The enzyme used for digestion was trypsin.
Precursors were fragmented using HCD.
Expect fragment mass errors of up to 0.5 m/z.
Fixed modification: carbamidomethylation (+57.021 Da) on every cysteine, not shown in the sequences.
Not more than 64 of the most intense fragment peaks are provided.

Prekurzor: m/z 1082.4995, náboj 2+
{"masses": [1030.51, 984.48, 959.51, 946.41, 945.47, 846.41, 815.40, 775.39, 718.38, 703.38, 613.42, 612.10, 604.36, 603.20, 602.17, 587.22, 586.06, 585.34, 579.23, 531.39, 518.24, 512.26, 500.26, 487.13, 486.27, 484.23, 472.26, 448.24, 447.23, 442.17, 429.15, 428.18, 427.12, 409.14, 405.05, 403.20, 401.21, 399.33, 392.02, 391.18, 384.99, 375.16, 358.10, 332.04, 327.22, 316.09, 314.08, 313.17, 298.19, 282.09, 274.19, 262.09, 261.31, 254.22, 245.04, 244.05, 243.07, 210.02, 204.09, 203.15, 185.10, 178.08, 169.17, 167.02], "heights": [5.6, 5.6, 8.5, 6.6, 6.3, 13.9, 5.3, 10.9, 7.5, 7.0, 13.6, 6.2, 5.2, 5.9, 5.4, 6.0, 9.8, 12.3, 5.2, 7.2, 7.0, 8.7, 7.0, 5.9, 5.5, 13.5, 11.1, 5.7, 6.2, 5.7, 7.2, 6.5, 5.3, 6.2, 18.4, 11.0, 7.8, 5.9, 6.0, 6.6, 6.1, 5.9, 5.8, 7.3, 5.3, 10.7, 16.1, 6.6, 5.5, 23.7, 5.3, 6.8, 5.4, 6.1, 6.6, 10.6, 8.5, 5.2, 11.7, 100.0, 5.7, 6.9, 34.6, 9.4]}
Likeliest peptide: DECLEAGALFQDPSFPALPS (high)
Modified residues: only the fixed ones | Error: +0.7 ppm | Intensity explained: 35% | Bond coverage: 9 of 19 | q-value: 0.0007 | Precursor neutral mass: 2162.984 Da | Peptide ends: one end was not made by the enzyme
Explained peaks: 203.15 [y_2]; 316.09 [y_3]; 484.23 [y_5]; 815.40 [y_8]; 405.05 [b_3]; 518.24 [b_4]; 775.39 [b_7]; 846.41 [b_8]; 959.51 [b_9]; 185.10 [y_2-H2O]; 298.19 [y_3-H2O]; 613.42 [y_6-H2O]; 500.26 [b_4-H2O]